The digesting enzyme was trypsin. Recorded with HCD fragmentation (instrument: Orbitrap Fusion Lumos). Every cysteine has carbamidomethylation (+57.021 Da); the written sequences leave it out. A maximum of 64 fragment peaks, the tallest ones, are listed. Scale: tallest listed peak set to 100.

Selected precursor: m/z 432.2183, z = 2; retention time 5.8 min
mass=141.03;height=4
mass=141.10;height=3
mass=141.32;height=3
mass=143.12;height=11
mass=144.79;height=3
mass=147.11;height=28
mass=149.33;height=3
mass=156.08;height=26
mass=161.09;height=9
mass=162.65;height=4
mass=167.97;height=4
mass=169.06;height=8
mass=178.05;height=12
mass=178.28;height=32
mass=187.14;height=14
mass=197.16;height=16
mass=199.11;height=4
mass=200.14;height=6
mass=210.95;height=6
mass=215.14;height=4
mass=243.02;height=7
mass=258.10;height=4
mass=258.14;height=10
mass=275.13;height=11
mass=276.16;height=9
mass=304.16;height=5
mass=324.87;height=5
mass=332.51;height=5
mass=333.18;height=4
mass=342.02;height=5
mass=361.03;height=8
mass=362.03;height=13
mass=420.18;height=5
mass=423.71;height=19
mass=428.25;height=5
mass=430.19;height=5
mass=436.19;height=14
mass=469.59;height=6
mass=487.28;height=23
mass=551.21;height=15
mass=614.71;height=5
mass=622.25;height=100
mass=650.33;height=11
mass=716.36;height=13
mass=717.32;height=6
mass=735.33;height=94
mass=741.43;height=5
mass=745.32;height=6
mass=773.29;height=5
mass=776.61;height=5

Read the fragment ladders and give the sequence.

Taking the precursor at m/z 432.2183 with its charge of 2+, we get a neutral mass of 862.422 Da.

The y series is read from the C-terminus and starts from water plus a proton (19.018):
y1 147.11: +128.09 = K
y2 276.16: +129.05 = E
y3 436.19: +160.03 = C(+57.02)
y4 551.21: +115.02 = D
y5 622.25: +71.04 = A
y6 735.33: +113.08 = L/I
Final y -> MH+: 128.10 = K

The b ions, taken from the N-terminus, build up from a proton (1.007):
b ion 428.25: +427.24 = a gap of unknown composition
b ion 717.32: +289.07 = a gap that may be C(+57.02) + E (this step gives no order)
Gap between the last b ion and the whole peptide (MH+, less water): 128.10 = K

Match: KLADCEK, calculated mass 862.422 Da. These steps cannot tell L from I.

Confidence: 98%
Annotated peaks:
| m/z | ion |
|---|---|
| 147.11 | y1 |
| 258.14 | y2-H2O |
| 276.16 | y2 |
| 423.71 | prec-NH3 2+ |
| 428.25 | b4 |
| 436.19 | y3 |
| 551.21 | y4 |
| 622.25 | y5 |
| 717.32 | b6 |
| 735.33 | y6 |